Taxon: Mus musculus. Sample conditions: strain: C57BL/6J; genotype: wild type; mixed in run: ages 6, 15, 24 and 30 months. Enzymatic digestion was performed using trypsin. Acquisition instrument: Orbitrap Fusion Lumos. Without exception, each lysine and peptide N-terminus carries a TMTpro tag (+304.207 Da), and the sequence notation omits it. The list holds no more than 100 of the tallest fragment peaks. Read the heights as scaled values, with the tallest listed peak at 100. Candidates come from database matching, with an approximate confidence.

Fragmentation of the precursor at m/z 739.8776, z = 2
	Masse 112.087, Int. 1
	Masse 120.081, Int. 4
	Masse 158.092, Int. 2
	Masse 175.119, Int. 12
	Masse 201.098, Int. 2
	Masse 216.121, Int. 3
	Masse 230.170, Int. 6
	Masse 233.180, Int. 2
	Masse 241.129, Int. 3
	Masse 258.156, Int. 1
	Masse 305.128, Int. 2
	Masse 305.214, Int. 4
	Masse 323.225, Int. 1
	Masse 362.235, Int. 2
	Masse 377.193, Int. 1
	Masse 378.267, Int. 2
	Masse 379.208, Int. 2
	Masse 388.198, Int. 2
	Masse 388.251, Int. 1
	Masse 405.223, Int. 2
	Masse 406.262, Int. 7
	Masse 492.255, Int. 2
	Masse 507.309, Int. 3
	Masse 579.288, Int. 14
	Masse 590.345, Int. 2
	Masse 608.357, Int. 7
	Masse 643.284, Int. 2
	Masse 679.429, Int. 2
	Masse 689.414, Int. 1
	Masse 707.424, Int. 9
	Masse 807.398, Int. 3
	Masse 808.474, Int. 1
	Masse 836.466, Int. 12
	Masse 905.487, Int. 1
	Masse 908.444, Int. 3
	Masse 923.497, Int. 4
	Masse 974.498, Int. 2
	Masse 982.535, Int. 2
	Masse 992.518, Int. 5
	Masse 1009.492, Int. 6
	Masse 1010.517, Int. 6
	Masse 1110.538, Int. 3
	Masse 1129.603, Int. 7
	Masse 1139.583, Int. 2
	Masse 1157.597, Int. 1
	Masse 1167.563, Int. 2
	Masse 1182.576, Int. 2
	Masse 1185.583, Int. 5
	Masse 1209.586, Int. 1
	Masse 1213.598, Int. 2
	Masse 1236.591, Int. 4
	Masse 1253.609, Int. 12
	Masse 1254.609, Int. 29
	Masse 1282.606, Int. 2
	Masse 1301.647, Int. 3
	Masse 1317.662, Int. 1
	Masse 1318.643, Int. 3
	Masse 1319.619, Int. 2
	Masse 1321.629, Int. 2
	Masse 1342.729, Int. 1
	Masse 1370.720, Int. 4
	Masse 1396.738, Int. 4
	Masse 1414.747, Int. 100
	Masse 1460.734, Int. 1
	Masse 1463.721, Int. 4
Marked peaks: 175.12 [y1 +R], 643.28 [y5], 406.26 [b1 +T], 507.31 [b2 +T], 608.36 [b3 +T], 707.42 [b4 +V], 836.47 [b5 +E], 923.50 [b6 +S], 1157.60 [b8 +SF], 158.09 [y1-NH3], 258.16 [y2-CH4SO], 305.13 [y2-NH3], 405.22 [y3-CH4SO], 492.26 [y4-CH4SO], 579.29 [y5-CH4SO], 807.40 [y7-CH4SO], 908.44 [y8-CH4SO], 1009.49 [y9-CH4SO], 590.35 [b3-H2O], 689.41 [b4-H2O], 905.49 [b6-H2O], 992.52 [b7-H2O], 1139.58 [b8-H2O], 378.27 [a1], 679.43 [a4], 808.47 [a5], 1129.60 [a8], 112.09 [imm. R-NH3], 120.08 [imm. F], 305.21 [tag ion]
Candidates, best first:
- TTTVESSFM(+15.99)R: 0.99
Modifications: oxidation on M9
Precursor error: -0.1 ppm
Share of listed intensity explained: 36%
Bonds covered: 8 of 9
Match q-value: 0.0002
Protein's organism: Mus musculus
Order not shown by the fragments: S7-F8